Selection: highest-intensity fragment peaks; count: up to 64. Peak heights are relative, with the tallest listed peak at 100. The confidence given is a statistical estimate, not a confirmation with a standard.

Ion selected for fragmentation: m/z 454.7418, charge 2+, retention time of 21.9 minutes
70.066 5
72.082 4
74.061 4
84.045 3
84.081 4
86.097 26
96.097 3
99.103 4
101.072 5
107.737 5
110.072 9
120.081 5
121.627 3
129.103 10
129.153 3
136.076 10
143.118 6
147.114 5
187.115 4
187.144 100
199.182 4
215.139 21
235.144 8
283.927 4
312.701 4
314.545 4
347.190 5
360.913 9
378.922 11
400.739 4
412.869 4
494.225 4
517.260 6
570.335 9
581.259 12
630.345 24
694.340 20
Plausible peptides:
- TLLSM[Oxidation]AEK | 99%
Modifications: oxidation on M5
Elemental formula: C38H69N9O14S
Monoisotopic mass: 907.4685 Da
Error: +0.6 ppm
Intensity explained: 66%
Backbone bonds with an ion: 5 of 7
Source protein: Uncharacterized protein (ASPBRDRAFT_119451, A0A1L9USW0)
Location: 312-319
Species: Aspergillus brasiliensis
Order not shown by the fragments: T1-L2, A6-E7
Identified fragments:
mz,ion
74.061,a1
84.045,immonium E-H2O
84.081,immonium K-NH3
86.097,immonium L/I
129.103,y1-H2O
147.114,y1
187.144,a2
215.139,b2
347.190,y3
494.225,y4
517.260,y5-CH4SO
581.259,y5
630.345,y6-CH4SO
694.340,y6

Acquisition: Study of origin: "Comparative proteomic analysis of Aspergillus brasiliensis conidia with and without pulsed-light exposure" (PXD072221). The sample was taken from Aspergillus brasiliensis CBS 101740. The sample: strain: CBS 101740; material: conidia; treatment: untreated control; dose: 0 J/cm2. The protein sample was treated with trypsin for digestion. Recorded on Q Exactive HF.